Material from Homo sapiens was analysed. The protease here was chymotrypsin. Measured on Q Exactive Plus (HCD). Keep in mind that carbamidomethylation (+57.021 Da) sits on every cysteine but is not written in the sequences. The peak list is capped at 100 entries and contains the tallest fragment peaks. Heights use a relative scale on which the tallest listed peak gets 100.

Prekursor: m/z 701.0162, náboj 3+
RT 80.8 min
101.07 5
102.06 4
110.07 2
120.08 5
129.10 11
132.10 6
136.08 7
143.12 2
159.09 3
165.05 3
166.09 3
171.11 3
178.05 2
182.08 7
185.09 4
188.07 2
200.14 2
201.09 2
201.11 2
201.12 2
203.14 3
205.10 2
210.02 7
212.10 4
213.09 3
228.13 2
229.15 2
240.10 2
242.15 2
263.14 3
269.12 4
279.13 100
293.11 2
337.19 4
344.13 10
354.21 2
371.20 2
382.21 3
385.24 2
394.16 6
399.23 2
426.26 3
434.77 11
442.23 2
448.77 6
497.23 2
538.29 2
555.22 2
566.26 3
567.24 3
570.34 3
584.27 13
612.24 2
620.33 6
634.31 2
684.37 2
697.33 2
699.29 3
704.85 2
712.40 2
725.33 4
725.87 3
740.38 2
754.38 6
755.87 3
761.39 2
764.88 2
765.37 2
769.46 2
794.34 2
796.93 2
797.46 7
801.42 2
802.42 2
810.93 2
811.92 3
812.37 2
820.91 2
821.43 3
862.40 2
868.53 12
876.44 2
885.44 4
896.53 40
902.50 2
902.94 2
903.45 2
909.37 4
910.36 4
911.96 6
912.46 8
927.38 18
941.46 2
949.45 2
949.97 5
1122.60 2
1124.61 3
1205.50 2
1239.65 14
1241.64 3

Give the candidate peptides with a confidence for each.
VRDAKNLVPMDPNGLSDPY, 0.99

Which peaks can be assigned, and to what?
120.08  b2-17(2+)
136.08  immonium Y
143.12  internal-GL-28
171.11  internal-GL
182.08  y1
185.09  internal-DP-28
200.14  internal-AK
201.12  internal-LS
212.10  internal-PN
213.09  internal-DP
228.13  internal-NL
269.12  internal-PNG
279.13  y2
344.13  internal-PMD
371.20  b3
382.21  internal-PNGL
394.16  y3
399.23  b7(2+)
442.23  b4
448.77  b8(2+)
555.22  internal-PMDPN
570.34  b5
584.27  internal-PNGLSD
612.24  internal-PMDPNG
620.33  b11(2+)
684.37  b6
725.87  b13(2+)
754.38  b14(2+)
769.46  a7
797.46  b7
802.42  b15-17(2+)
810.93  b15(2+)
862.40  y8
868.53  a8
896.53  b8
902.94  b17-18(2+)
903.45  b17-17(2+)
911.96  b17(2+)
912.46  b17(2+) 13C
1124.61  b10
1205.50  y11
1239.65  b11

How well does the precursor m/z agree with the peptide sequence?
By calculation the m/z is 701.0176, which means an error of -2.0 ppm.

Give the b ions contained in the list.
b3, b4, b5, b6, b7, b8, b10, b11, b13, b14, b15 and b17.